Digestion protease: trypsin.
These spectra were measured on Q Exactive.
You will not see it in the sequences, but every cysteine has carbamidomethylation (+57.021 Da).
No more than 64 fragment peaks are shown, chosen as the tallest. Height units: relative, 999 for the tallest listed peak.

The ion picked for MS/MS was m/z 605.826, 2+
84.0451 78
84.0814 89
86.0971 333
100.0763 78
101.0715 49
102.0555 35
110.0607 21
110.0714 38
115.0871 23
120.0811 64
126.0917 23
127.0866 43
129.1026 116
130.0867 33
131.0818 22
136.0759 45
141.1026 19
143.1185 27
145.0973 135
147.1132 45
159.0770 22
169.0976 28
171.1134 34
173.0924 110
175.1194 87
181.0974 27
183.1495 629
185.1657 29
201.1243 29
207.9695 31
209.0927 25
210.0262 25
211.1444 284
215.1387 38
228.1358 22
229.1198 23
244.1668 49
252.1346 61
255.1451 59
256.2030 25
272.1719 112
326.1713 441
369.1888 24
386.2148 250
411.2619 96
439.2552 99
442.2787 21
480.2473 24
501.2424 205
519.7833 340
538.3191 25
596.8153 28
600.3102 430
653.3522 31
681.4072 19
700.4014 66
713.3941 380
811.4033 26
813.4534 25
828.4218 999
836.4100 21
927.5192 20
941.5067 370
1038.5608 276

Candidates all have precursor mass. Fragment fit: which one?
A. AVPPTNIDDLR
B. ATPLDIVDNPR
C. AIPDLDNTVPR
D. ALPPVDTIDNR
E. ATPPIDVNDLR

B, sequence ATPLDIVDNPR. Matched b and y ions stand at 2 for A, 11 for B, 2 for C, 1 for D and 5 for E.

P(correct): 0.99
Peaks accounted for: y(1) at 175.1194 | y(2) at 272.1719 | y(3) at 386.2148 | y(4) at 501.2424 | y(5) at 600.3102 | y(6) at 713.3941 | y(7) at 828.4218 | y(8) at 941.5067 | y(9) at 1038.5608 | y(9)^2 at 519.7833 | b(2) at 173.0924 | y(2)-NH3 at 255.1451 | y(3)-NH3 at 369.1888 | y(7)-NH3 at 811.4033 | b(3)-H2O at 252.1346 | b(5)-H2O at 480.2473 | a(2) at 145.0973 | precursor-H2O^2 at 596.8153 | internal PL-CO at 183.1495 | internal LD-CO at 201.1243 | internal PL at 211.1444 | internal LD at 229.1198 | internal PLD at 326.1713 | internal PLDI at 439.2552 | internal PLDIVD at 653.3522 | immonium L/I at 86.0971